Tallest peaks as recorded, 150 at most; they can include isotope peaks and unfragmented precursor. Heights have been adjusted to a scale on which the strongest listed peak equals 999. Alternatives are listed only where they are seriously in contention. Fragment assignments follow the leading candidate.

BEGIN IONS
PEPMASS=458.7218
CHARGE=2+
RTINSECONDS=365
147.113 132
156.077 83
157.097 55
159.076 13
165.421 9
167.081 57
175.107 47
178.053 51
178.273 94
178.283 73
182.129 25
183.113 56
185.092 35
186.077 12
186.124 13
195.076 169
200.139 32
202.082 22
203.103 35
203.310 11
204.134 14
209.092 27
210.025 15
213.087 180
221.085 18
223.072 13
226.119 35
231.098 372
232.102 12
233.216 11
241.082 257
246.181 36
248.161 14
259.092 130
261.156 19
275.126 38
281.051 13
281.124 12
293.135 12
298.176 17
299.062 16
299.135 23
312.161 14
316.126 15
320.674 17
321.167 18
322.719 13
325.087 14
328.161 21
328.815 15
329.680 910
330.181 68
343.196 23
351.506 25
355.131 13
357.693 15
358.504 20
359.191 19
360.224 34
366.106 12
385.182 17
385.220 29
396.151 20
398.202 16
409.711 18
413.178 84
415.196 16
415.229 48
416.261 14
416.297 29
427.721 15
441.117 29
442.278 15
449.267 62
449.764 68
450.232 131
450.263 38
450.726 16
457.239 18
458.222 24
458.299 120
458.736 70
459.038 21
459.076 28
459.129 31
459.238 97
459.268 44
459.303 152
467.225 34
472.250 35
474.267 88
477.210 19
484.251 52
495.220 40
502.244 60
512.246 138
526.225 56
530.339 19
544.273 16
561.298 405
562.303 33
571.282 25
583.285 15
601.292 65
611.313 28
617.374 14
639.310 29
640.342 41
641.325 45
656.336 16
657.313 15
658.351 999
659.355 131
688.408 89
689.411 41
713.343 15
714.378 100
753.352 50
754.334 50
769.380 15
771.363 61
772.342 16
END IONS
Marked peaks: 147.113: y1 | 157.097: int(PS-28) | 167.081: int(PS-18) | 185.092: int(PS) | 202.082: int(SN) | 231.098: a2 | 232.102: a2 13C | 241.082: b2-18 | 246.181: y2 | 259.092: b2 | 281.124: int(PSN-18) | 299.135: int(PSN) | 316.126: int(SNN) | 320.674: y6-18^2+ | 321.167: y6-17^2+ | 328.161: int(NNV) | 329.680: y6^2+ | 330.181: y6^2+ 13C | 343.196: y3-17 | 360.224: y3 | 413.178: int(PSNN) | 415.196: int(SNNV) | 474.267: y4 | 512.246: int(PSNNV) | 544.273: y5-17 | 561.298: y5 | 562.303: y5 13C | 640.342: y6-18 | 641.325: y6-17 | 658.351: y6 | 659.355: y6 13C | 769.380: y7-18
Possible peptides:
1. EEPSNNVK: 99%
Modifications: none; Calculated mass: 915.4298 Da; Error: -0.8 ppm; Explained intensity: 55%; Bonds covered: 6 of 7; Order not shown by the fragments: none

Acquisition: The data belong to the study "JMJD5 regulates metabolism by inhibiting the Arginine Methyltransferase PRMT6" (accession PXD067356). The study covers Homo sapiens and Mus musculus. Sample details: genotype: JMJD5 wild type. Enzyme: trypsin. Run on Orbitrap Fusion Lumos, fragmented with HCD.